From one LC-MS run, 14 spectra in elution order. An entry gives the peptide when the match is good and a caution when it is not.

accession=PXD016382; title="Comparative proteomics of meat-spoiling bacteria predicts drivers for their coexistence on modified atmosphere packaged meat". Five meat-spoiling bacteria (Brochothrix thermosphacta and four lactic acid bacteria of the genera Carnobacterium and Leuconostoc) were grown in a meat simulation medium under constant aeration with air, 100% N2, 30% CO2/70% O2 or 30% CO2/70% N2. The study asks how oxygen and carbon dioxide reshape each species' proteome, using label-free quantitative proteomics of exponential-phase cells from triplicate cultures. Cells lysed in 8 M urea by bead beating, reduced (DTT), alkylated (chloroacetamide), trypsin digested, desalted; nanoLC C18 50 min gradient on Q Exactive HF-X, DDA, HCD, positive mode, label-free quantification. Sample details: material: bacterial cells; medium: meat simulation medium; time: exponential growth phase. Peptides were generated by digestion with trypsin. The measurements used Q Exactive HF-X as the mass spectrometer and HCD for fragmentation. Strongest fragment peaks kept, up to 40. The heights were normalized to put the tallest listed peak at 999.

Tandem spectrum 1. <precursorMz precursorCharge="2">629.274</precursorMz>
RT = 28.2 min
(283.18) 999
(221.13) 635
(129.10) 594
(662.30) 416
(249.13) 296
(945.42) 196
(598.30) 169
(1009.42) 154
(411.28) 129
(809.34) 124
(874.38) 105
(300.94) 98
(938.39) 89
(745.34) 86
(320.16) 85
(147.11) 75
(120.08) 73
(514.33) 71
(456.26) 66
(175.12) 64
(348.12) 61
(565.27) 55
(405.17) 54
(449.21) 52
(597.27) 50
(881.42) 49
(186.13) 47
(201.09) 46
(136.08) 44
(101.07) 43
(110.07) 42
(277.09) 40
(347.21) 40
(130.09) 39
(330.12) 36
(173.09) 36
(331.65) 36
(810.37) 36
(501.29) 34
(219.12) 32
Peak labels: 175.12 y1, 662.30 y5, 331.65 y5++, 809.34 y6, 405.17 y6++, 938.39 y7, 1009.42 y8, 249.13 b2, 320.16 b3, 449.21 b4, 598.30 y5-CH4SO, 745.34 y6-CH4SO, 874.38 y7-CH4SO, 945.42 y8-CH4SO, 221.13 a2, 597.27 p-CH4SO++, 120.08 imm. F
Best match: TFAEM[+15.9949]PM[+15.9949]NER
Est. probability: 0.99

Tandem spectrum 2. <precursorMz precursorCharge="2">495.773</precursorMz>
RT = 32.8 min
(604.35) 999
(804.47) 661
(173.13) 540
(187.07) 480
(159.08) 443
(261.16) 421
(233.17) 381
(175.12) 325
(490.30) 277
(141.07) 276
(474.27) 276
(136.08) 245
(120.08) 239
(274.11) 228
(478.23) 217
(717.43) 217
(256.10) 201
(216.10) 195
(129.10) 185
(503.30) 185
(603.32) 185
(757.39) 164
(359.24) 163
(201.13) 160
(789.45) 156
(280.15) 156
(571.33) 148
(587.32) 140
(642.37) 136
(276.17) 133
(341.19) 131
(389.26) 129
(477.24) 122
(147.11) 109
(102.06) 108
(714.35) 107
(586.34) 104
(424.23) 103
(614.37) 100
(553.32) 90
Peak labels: 175.12 y1, 276.17 y2, 389.26 y3, 490.30 y4, 604.35 y5, 717.43 y6, 804.47 y7, 187.07 b2, 274.11 b3, 586.34 y5-H2O, 587.32 y5-NH3, 256.10 b3-H2O, 159.08 a2, 173.13 internal-SI-CO, 201.13 internal-SI, 216.10 internal-NT, 102.06 imm. E
Best match: GESINTITR
Est. probability: 0.99
Likely interfering peptide: VRDLSADQEDAIR [z=3] - 359.24 y3, 474.27 y4, 571.33 b5, 603.32 y5, 642.37 b6, 757.39 b7

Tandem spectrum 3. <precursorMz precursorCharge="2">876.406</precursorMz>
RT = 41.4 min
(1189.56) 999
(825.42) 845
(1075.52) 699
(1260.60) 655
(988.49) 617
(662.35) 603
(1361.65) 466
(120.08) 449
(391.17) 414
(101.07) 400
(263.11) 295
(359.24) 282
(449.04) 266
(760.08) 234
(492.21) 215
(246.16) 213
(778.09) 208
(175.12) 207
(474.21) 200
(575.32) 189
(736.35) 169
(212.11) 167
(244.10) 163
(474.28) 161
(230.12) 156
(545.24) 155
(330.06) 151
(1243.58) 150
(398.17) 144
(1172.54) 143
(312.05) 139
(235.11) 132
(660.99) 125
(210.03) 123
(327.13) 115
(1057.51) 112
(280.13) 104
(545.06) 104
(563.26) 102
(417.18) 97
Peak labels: 175.12 y1, 246.16 y2, 359.24 y3, 474.28 y4, 575.32 y5, 662.35 y6, 825.42 y7, 988.49 y8, 1075.52 y9, 1189.56 y10, 1260.60 y11, 1361.65 y12, 263.11 b2, 391.17 b3, 492.21 b4, 563.26 b5, 1057.51 y9-H2O, 1172.54 y10-NH3, 1243.58 y11-NH3, 736.35 y13-H2O++, 474.21 b4-H2O, 545.24 b5-H2O, 235.11 a2, 212.11 internal-QT-H2O, 230.12 internal-QT, 244.10 internal-DQ, 101.07 imm. Q, 120.08 imm. F
Best match: FDQTANSYYSTDIAR
Est. probability: 0.99

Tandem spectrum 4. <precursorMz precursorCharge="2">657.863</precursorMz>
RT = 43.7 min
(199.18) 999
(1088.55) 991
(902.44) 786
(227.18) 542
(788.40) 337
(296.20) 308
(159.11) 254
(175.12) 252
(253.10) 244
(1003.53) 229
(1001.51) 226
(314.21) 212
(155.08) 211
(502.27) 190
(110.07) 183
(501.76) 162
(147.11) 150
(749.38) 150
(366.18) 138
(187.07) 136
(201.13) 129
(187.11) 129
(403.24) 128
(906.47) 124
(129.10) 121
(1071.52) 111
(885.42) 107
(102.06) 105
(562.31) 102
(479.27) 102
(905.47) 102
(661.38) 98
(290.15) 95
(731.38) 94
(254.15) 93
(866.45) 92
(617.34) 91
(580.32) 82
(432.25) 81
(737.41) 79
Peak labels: 175.12 y1, 290.15 y2, 403.24 y3, 617.34 y5, 731.38 y6, 788.40 y7, 902.44 y8, 1001.51 y9, 1088.55 y10, 227.18 b2, 314.21 b3, 885.42 y8-NH3, 1071.52 y10-NH3, 296.20 b3-H2O, 199.18 a2, 159.11 internal-SV-CO, 187.11 internal-SV, 201.13 internal-LS
Best match: ILSVNGNDVIDR
Est. probability: 0.99
Likely interfering peptide: HDIITVGETPGVTTDDAVK [z=3] - 147.11 y1, 253.10 b2, 366.18 b3, 479.27 b4, 580.32 b5, 749.38 y7, 905.47 y9

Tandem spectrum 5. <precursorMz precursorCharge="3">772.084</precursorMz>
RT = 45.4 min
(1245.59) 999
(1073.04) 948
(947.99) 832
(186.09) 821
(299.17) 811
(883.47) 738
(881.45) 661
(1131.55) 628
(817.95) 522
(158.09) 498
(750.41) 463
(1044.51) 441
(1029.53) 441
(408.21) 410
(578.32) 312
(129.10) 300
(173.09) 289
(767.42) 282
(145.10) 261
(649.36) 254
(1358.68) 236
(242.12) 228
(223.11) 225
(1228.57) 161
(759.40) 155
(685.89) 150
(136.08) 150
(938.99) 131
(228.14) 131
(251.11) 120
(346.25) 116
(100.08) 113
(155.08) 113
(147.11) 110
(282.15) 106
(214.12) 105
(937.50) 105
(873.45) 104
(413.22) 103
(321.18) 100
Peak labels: 873.45 y7, 759.40 y13++, 937.50 y16++, 214.12 b2, 158.09 y1-NH3, 1245.59 y10-NH3
Best match: VNNIDLKPASEFITENKPER
Est. probability: 0.60

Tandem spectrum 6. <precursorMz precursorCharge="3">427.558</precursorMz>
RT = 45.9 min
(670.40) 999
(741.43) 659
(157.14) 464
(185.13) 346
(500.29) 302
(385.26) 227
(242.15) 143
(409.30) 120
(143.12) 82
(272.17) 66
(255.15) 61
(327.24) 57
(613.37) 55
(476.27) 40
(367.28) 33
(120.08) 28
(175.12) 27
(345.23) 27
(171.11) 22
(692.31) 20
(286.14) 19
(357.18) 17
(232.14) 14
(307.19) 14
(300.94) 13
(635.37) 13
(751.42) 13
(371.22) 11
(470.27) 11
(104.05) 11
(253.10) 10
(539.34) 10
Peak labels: 175.12 y1, 232.14 y2, 345.23 y3, 476.27 y4, 253.10 b2, 692.31 b7, 104.05 imm. M
Best match: DHPGIDGIMIGR
Est. probability: 0.90
Likely interfering peptide: IAGIDLPR [z=2] - 185.13 b2, 242.15 b3, 272.17 y2, 385.26 y3, 470.27 b5, 500.29 y4, 613.37 y5, 670.40 y6, 741.43 y7

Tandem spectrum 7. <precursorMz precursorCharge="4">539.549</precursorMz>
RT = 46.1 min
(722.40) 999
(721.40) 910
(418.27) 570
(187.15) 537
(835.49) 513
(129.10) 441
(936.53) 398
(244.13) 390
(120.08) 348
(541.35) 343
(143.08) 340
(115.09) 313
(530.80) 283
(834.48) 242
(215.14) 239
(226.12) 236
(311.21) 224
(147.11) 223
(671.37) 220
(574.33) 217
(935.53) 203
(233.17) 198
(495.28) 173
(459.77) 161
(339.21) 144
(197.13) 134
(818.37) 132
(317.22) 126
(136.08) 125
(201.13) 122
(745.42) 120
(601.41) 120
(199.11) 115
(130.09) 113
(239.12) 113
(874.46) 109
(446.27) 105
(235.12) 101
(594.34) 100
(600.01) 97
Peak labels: 147.11 y1, 745.42 y6, 874.46 y7, 671.37 y11++, 600.01 y15+++, 129.10 y1-H2O, 130.09 y1-NH3
Best match: EDLNTLKPEKIELEDQLK
Est. probability: 0.90
Likely interfering peptide: AATLFQEGLK [z=2] - 143.08 b2, 244.13 b3, 317.22 y3, 446.27 y4, 574.33 y5, 721.40 y6, 834.48 y7, 935.53 y8

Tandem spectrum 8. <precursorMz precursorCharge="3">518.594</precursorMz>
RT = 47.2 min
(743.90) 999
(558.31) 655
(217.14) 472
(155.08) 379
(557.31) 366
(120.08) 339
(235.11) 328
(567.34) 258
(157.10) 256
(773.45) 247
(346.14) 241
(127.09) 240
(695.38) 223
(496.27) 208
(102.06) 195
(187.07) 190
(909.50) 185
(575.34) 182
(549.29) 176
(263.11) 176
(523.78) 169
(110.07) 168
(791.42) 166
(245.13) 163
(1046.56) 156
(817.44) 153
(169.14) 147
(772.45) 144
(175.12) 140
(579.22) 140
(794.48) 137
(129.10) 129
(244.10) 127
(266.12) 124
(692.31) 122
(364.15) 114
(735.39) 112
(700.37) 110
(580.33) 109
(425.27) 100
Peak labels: 549.29 y5, 791.42 y7, 579.22 b4, 692.31 b5, 129.10 y1-H2O, 102.06 imm. E, 110.07 imm. H
Best match: HYYDLAEIAETTK
Est. probability: 0.90

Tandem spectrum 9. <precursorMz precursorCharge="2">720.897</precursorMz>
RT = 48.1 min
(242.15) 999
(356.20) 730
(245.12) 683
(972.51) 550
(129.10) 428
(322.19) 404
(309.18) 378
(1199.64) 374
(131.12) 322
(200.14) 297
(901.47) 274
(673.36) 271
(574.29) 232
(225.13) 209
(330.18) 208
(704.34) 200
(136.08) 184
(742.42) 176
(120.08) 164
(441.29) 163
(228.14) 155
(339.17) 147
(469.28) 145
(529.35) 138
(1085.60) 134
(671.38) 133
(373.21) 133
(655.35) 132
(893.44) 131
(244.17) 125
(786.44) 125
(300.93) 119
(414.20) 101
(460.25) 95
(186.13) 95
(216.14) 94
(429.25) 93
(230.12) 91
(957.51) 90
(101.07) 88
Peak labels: 245.12 y2, 373.21 y3, 460.25 y4, 574.29 y5, 673.36 y6, 786.44 y7, 901.47 y8, 972.51 y9, 1085.60 y10, 1199.64 y11, 242.15 b2, 356.20 b3, 469.28 b4, 655.35 b6, 225.13 b2-NH3, 339.17 b3-NH3, 441.29 a4, 200.14 internal-NI-CO, 216.14 internal-SK, 228.14 internal-NI, 330.18 internal-NSK, 429.25 internal-VNSK, 101.07 imm. Q
Best match: LQNIADIVNSKPE
Est. probability: 0.99
Likely interfering peptide: AGTMTTVHAYTASQALQDAPK [z=3] - 230.12 b3, 244.17 y2, 671.38 y6, 742.42 y7, 957.51 y9

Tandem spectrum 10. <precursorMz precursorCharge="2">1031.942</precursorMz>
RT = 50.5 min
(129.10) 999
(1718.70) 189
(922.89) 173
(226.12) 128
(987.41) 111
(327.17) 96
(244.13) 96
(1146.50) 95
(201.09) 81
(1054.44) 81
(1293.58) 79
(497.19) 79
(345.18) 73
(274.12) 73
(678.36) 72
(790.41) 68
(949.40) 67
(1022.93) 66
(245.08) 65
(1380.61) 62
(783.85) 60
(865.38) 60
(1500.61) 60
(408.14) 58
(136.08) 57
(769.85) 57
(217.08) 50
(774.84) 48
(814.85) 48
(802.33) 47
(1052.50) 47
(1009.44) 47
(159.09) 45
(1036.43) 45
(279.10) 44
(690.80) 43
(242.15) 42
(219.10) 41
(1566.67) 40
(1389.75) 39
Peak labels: 219.10 y2, 497.19 y4, 1054.44 y8, 1718.70 y14, 217.08 b2, 345.18 b3, 1009.44 b9, 1146.50 b10, 1293.58 b11, 1380.61 b12, 690.80 b12++, 1566.67 b13, 783.85 b13++, 865.38 b14++, 922.89 b15++, 987.41 b16++, 201.09 y2-H2O, 1036.43 y8-H2O, 802.33 y13-H2O++, 327.17 b3-H2O, 774.84 b13-H2O++, 1022.93 p-H2O++, 244.13 internal-DK, 245.08 internal-DE, 274.12 internal-SW, 279.10 internal-YD, 408.14 internal-YDE, 136.08 imm. Y, 159.09 imm. W
Best match: TDKPSGEMYHFSWYDEA
Est. probability: 0.99

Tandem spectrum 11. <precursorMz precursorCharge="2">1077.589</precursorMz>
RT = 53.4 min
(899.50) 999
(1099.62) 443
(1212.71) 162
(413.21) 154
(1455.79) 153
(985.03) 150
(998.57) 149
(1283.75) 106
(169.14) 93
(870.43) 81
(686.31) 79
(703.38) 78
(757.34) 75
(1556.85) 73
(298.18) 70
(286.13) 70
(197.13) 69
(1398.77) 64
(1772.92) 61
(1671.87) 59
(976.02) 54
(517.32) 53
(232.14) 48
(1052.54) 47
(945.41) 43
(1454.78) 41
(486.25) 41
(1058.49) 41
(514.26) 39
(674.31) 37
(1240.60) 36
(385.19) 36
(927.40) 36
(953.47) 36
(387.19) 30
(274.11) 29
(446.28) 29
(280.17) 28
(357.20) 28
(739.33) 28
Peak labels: 1454.78 y15, 274.11 b3, 387.19 b4, 486.25 b5
Best match: GSEIVTIGGLHAVVSSVDTANK
Est. probability: 0.60

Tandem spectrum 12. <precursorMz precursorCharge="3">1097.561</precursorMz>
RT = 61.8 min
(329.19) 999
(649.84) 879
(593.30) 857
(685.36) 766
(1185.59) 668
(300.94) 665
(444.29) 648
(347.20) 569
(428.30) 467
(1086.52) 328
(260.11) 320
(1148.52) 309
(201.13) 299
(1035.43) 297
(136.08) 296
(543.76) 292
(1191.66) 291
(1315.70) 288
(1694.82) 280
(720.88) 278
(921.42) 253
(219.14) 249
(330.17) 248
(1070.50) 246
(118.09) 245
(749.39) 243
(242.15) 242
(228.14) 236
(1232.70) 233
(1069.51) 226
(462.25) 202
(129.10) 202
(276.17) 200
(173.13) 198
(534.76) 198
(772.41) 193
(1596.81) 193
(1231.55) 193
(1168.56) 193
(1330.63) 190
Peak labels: 118.09 y1, 219.14 y2, 347.20 y3, 1694.82 y16, 1086.52 b11, 1185.59 b12, 201.13 y2-H2O, 329.19 y3-H2O, 330.17 y3-NH3, 1168.56 b12-NH3, 228.14 internal-AGV, 242.15 internal-GLA
Best match: EQGLANSGDTIVIAAGVPMSQSGTTNMITVQTV
Est. probability: 0.60

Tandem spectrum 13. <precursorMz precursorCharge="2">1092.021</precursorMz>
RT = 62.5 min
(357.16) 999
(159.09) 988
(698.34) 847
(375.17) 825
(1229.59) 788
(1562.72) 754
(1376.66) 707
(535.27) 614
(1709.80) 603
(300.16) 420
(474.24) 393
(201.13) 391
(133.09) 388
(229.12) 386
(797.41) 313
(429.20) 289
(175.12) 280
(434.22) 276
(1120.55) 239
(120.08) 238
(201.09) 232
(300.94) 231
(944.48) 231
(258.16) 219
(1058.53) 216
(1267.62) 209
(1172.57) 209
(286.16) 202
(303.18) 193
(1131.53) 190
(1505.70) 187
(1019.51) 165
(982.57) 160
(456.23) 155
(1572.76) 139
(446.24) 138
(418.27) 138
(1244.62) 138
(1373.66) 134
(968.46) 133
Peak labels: 175.12 y1, 303.18 y2, 434.22 y3, 535.27 y4, 698.34 y5, 797.41 y6, 944.48 y7, 1058.53 y8, 1172.57 y9, 1229.59 y10, 1376.66 y11, 1505.70 y12, 1562.72 y13, 1709.80 y14, 375.17 b3, 474.24 b4, 357.16 b3-H2O, 456.23 b4-H2O, 446.24 a4, 258.16 internal-WV-CO, 286.16 internal-WV, 120.08 imm. F, 159.09 imm. W
Best match: TSWVFGEFGNNFVYTMQR
Est. probability: 0.99

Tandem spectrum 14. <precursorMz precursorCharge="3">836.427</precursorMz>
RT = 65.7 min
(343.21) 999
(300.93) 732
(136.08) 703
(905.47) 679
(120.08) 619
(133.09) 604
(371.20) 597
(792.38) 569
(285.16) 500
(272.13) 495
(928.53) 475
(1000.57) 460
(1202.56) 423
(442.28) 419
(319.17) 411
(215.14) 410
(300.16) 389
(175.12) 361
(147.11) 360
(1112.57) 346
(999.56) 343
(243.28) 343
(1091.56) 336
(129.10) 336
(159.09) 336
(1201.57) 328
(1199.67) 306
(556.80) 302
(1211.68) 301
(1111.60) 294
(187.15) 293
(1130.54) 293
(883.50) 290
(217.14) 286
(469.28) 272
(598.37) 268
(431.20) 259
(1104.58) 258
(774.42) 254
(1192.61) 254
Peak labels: 147.11 y1, 792.38 y7, 905.47 y8, 1091.56 y10, 1192.61 y11, 285.16 b3, 469.28 b5, 883.50 b9, 129.10 y1-H2O
Best match: VNAIAPGM[+15.9949]IVSDMTSVLSEETQAK
Est. probability: 0.70
Close rivals: VNAIAPGMIVSDM[+15.9949]TSVLSEETQAK - 0.20